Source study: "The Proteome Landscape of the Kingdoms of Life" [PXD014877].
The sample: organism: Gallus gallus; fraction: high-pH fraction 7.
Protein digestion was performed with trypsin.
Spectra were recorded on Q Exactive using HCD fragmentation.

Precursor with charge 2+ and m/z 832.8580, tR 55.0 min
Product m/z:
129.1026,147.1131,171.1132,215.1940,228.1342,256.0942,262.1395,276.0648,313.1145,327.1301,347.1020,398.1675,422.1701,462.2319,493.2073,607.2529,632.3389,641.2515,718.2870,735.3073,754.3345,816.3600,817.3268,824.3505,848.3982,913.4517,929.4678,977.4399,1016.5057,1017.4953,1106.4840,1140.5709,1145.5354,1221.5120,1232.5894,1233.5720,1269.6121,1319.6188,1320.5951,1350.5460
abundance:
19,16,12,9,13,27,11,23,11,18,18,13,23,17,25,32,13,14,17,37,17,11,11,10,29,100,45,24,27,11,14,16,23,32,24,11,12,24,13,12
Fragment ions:
- y1, 147.11
- y2, 262.14
- y3, 422.17
- y4, 493.21
- y5, 607.25
- y6, 735.31
- y7, 848.40
- y8, 977.44
- y9, 1106.48
- y10, 1221.51
- y11, 1350.55
- b2, 171.11
- b3, 228.13
- b8, 817.33
- y1-H2O, 129.10
- y6-NH3, 718.29
- p-NH3++, 824.35
- internal-AC(cam)D, 347.10
Putative peptide: LGGSEDEQ(deam)IQNAC(cam)DK (confidence 0.99)
PTMs: deamidation on Q8 and carbamidomethylation on C13
Precursor mass error: +1.1 ppm
Cleavages seen: 13 of 14
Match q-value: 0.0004
Measured neutral mass: 1663.701 Da
Residues whose order the peaks leave open: L1-G2